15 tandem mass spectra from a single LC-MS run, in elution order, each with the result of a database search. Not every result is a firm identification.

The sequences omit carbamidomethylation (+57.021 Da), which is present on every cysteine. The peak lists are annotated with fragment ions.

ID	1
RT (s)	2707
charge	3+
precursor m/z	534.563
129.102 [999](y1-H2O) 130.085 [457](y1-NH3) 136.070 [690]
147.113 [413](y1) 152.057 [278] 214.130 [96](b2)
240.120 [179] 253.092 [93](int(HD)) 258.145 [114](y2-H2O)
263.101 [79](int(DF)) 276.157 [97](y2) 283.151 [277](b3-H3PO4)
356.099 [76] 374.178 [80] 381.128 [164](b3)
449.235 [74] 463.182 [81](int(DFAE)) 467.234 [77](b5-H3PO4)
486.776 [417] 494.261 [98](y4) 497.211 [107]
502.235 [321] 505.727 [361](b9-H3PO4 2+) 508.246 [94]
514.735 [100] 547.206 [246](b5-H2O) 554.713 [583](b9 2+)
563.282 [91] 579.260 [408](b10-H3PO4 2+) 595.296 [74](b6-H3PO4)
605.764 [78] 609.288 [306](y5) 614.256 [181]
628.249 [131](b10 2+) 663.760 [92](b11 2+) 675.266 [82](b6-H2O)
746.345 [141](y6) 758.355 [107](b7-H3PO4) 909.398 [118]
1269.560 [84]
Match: GRS[+79.9663]PSQYHDFAEK
Est. probability: 0.99
Elemental formula: C66H97N20O25P | Monoisotopic mass: 1600.6671 Da | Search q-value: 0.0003 | Residues the ladder does not order: G1-R2, P4-Y7

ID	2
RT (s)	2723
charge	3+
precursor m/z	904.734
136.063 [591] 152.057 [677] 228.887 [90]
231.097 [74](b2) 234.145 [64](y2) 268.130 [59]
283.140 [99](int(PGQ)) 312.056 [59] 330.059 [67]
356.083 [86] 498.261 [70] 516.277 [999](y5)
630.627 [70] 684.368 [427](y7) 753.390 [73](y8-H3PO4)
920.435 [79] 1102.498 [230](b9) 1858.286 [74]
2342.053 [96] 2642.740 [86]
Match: TEIKEEEDQPSTSATQSS[+79.9663]PAPGQSK
Est. probability: 0.75
Next best: TEIKEEEDQPSTSATQS[+79.9663]SPAPGQSK (confidence 0.05)
Too few site-determining ions to place the modification firmly.

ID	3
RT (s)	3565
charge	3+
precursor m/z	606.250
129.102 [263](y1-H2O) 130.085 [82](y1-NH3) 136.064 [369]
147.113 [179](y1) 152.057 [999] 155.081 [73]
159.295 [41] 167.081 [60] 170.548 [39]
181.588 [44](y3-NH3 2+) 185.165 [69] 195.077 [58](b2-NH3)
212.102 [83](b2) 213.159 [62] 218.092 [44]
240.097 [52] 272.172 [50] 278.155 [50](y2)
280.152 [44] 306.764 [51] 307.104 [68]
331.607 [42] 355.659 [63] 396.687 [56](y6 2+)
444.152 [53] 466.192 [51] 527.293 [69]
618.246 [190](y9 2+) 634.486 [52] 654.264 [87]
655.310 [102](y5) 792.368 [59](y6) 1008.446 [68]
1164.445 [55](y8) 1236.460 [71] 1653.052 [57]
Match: NPGNQAAY[+79.9663]EHFETMK
Est. probability: 0.99
Elemental formula: C75H110N21O28PS | Monoisotopic mass: 1815.7288 Da | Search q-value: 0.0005 | Residues the ladder does not order: N1-P2, G3-A6, Y8-E9, F11-T13

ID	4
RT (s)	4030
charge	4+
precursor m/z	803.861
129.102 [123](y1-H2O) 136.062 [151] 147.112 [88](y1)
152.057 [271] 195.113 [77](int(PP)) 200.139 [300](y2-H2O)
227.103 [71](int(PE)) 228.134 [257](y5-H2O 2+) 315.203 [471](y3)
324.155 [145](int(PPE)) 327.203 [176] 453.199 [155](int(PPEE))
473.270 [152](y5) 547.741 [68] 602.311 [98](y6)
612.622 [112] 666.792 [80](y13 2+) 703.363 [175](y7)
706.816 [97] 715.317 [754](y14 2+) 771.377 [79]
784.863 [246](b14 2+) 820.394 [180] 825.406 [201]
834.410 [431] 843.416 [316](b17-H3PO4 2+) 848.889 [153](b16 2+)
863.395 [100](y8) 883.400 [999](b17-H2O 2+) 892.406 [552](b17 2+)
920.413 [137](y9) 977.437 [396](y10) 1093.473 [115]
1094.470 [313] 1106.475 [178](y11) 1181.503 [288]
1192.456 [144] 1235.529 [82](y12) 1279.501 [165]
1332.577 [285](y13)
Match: KS[+79.9663]SFNVSDVARPEAAGSPPEEGGCTEGTPAK
Est. probability: 0.35
Next best: KSS[+79.9663]FNVSDVARPEAAGSPPEEGGCTEGTPAK (confidence 0.35); KSSFNVS[+79.9663]DVARPEAAGSPPEEGGCTEGTPAK (confidence 0.30)
Too few site-determining ions to place the modification firmly.

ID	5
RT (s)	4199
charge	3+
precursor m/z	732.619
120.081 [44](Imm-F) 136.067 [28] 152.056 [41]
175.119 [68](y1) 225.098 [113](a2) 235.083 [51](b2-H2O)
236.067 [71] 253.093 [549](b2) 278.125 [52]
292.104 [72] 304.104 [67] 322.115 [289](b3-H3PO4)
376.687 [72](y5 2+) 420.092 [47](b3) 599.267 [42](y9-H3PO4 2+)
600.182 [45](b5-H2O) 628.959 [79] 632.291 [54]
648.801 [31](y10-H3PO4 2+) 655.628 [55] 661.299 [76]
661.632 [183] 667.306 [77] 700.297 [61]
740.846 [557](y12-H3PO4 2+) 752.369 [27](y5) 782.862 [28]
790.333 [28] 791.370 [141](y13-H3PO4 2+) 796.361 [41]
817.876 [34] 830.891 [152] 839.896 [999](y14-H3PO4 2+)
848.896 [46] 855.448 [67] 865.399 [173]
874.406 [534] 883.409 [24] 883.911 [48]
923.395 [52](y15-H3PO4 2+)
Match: DHS[+79.9663]PTPSVFNS[+79.9663]DEERYR
Est. probability: 0.98
Elemental formula: C86H128N26O38P2 | Monoisotopic mass: 2194.8358 Da | Residues the ladder does not order: D1-H2, P4-D12, E13-Y16

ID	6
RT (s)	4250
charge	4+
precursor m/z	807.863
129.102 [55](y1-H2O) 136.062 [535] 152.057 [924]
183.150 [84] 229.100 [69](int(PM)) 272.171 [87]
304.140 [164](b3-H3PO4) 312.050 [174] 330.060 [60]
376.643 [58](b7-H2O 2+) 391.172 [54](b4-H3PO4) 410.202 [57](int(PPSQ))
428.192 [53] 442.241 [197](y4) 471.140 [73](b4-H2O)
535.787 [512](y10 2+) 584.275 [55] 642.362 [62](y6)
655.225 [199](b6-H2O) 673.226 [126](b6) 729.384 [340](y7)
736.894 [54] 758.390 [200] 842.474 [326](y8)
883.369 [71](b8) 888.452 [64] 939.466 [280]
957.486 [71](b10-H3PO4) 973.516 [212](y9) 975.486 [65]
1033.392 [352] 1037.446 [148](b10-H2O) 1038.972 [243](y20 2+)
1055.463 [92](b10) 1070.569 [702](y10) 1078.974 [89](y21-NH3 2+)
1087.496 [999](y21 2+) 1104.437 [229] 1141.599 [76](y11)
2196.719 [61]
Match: S[+79.9663]PHSPSPIATPPSQSSSCSDAPMLSTVHSAK
Est. probability: 0.70
Next best: SPHS[+79.9663]PSPIATPPSQSSSCSDAPMLSTVHSAK (confidence 0.20)
Too few site-determining ions to place the modification firmly.

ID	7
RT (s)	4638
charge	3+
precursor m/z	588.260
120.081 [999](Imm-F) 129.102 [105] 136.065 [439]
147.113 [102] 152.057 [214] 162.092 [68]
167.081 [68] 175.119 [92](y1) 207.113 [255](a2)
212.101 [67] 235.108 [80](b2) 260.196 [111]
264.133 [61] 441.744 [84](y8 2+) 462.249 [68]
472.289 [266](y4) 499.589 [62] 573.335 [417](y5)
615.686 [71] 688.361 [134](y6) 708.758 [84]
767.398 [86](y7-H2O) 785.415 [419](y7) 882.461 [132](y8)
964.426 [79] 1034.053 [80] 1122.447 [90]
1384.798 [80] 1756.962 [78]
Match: FSTYSQS[+79.9663]PPDTPSLR
Est. probability: 0.70
Next best: FSTYS[+79.9663]QSPPDTPSLR (confidence 0.15); FST[+79.9663]YSQSPPDTPSLR (confidence 0.05); FSTY[+79.9663]SQSPPDTPSLR (confidence 0.05)
Too few site-determining ions to place the modification firmly.

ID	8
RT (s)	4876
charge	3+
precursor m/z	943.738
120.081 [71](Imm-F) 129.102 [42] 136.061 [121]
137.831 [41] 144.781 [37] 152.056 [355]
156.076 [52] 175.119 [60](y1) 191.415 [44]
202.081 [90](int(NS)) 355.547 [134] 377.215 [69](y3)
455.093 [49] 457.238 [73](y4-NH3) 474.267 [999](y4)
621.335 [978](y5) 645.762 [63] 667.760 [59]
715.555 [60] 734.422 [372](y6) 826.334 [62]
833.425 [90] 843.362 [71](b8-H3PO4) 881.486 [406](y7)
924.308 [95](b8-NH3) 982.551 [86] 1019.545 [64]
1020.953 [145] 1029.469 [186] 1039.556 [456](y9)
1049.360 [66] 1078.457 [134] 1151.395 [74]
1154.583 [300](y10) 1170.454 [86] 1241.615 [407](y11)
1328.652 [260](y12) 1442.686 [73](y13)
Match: QGSRES[+79.9663]TDGSTNSNSSDGTFIFPTTR
Est. probability: 0.30
Next best: QGS[+79.9663]RESTDGSTNSNSSDGTFIFPTTR (confidence 0.30); QGSREST[+79.9663]DGSTNSNSSDGTFIFPTTR (confidence 0.10); QGSRESTDGS[+79.9663]TNSNSSDGTFIFPTTR (confidence 0.10)
Too few site-determining ions to place the modification firmly.

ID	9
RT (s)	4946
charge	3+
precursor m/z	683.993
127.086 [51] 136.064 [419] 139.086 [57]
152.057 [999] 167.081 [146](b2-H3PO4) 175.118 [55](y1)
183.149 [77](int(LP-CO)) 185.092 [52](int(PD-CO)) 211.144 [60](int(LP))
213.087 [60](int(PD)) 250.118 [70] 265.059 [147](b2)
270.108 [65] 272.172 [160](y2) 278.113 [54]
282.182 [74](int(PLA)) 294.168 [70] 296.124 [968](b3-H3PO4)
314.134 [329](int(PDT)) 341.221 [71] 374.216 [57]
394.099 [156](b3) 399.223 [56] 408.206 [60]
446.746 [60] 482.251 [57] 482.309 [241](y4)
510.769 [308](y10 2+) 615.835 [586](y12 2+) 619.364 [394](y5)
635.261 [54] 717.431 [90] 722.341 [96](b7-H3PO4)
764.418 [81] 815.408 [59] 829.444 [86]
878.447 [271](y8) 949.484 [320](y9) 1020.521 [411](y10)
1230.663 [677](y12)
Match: S[+79.9663]PEPDTLPLAAGSDHPLPR
Est. probability: 0.98
Elemental formula: C86H137N24O32P | Monoisotopic mass: 2048.9568 Da | Residues the ladder does not order: S1-P2, P4-L7, P8-L9, G12-D14, P16-L17

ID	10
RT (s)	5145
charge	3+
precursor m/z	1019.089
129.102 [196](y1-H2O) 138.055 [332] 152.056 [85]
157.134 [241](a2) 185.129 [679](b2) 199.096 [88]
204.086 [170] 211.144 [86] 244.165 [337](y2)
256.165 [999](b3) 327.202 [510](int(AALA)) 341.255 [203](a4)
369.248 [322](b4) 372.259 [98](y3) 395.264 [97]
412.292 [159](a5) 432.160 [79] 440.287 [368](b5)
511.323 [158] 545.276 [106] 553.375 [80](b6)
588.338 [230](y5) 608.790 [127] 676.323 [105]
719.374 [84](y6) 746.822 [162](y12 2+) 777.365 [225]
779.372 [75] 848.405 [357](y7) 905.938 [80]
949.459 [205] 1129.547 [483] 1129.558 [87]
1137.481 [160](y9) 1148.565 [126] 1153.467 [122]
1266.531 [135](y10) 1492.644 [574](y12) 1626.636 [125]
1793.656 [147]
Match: LAALALAS[+79.9663]SENSSST[+79.9663]PEECEEMSEKPK
Est. probability: 0.10
Next best: LAALALAS[+79.9663]S[+79.9663]ENSSSTPEECEEMSEKPK (confidence 0.10); LAALALAS[+79.9663]SENSS[+79.9663]STPEECEEMSEKPK (confidence 0.10); LAALALAS[+79.9663]SENS[+79.9663]SSTPEECEEMSEKPK (confidence 0.05)
Too few site-determining ions to place the modification firmly.

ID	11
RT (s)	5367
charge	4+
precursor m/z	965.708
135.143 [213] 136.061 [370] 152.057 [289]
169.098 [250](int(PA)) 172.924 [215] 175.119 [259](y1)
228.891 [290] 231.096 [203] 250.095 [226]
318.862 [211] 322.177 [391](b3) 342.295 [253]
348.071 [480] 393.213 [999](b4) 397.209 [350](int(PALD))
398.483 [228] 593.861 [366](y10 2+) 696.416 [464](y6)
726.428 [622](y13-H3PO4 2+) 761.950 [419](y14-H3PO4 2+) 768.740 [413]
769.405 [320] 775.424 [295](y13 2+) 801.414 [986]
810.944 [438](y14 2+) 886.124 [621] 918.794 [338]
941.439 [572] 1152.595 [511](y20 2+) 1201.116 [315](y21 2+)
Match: [-17.0265]-QLPALDGSLMGPES[+79.9663]PPAQEEEAPVS[+79.9663]PHKKPAPQKR
Est. probability: 0.65
Next best: [-17.0265]-QLPALDGS[+79.9663]LMGPESPPAQEEEAPVS[+79.9663]PHKKPAPQKR (confidence 0.25)
Too few site-determining ions to place the modification firmly.

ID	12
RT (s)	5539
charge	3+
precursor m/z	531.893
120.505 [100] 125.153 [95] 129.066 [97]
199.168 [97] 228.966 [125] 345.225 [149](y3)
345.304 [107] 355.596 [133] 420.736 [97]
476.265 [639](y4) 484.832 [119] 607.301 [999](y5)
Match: SSS[+79.9663]STEQSLMMGLR
Est. probability: 0.10
Next best: S[+79.9663]SSSTEQSLMMGLR (confidence 0.10); SSSS[+79.9663]TEQSLMMGLR (confidence 0.10); SS[+79.9663]SSTEQSLMMGLR (confidence 0.10)
Too few site-determining ions to place the modification firmly.

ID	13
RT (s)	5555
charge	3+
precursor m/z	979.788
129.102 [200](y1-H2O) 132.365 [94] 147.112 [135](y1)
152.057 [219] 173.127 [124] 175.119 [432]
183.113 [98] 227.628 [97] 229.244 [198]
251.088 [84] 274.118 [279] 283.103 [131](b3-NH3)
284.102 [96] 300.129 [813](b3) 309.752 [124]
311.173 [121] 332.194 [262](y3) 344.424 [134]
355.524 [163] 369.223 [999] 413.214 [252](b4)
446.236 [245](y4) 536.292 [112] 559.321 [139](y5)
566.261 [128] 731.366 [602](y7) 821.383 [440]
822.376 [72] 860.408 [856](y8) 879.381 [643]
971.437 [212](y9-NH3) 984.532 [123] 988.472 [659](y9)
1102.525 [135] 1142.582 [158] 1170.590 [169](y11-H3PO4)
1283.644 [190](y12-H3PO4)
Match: NGQLSTINGVAEQDELS[+79.9663]LQEGDLNGQK
Est. probability: 0.80

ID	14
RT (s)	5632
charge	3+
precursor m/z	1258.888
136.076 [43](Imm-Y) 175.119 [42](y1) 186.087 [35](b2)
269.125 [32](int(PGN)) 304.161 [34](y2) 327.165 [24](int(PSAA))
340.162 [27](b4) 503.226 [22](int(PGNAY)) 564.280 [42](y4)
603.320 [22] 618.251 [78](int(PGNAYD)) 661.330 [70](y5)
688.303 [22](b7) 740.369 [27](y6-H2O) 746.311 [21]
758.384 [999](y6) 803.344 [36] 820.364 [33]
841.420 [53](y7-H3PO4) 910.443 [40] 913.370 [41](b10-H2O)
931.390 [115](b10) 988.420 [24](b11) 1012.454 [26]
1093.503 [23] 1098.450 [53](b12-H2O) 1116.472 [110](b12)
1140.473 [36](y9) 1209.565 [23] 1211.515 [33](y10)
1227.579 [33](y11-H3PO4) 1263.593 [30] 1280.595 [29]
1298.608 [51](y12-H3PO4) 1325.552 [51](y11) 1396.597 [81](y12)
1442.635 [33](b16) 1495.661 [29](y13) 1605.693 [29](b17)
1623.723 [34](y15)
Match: GQPGNAYDGAGQPSAAYLSMSQGAVANANST[+79.9663]PPPYER
Est. probability: 0.90
Next best: GQPGNAYDGAGQPSAAYLSMSQGAVANANS[+79.9663]TPPPYER (confidence 0.05)
Too few site-determining ions to place the modification firmly.
Elemental formula: C157H237N46O59PS | Monoisotopic mass: 3773.6417 Da | Residues the ladder does not order: G1-Q2, P3-G4, N5-Y7, D8-A10, P13-A16, L18-Q22, G23-A24, N29-T31, P34-Y35

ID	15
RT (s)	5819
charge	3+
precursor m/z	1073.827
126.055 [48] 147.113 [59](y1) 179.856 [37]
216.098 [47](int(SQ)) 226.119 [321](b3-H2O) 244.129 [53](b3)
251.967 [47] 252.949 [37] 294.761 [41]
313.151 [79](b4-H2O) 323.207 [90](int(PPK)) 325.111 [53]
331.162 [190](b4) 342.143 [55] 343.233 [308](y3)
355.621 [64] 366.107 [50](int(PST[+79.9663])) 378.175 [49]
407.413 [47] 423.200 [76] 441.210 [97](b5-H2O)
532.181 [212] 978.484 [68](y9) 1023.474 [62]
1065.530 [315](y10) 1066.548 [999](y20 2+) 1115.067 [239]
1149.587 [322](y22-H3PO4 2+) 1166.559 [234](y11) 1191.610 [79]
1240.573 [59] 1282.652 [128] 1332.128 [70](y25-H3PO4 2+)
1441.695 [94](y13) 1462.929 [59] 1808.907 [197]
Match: GSVSQPST[+79.9663]PS[+79.9663]PPKPTGIFQTSANSSFEPVK
Est. probability: 0.80
Next best: GSVSQPS[+79.9663]TPS[+79.9663]PPKPTGIFQTSANSSFEPVK (confidence 0.05)
Too few site-determining ions to place the modification firmly.

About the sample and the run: Organism of origin: Homo sapiens. The study asks how bone marrow adipocytes change the signalling of acute lymphoblastic leukaemia cells. Nalm-6 cells were co-cultured with 3T3-L1 adipocytes or pre-adipocytes for 24 or 72 h, then profiled by label-free phosphoproteomics. There were two biological replicates per condition, each injected twice. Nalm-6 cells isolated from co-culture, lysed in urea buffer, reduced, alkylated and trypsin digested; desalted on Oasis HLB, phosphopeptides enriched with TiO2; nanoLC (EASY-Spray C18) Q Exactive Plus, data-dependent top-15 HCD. Sample conditions: strain: Nalm-6; material: leukaemia cells isolated from co-culture; health: acute lymphoblastic leukaemia; medium: RPMI 1640 with 10% FBS; extract: phosphopeptides (TiO2 enrichment). Digestion was done with trypsin.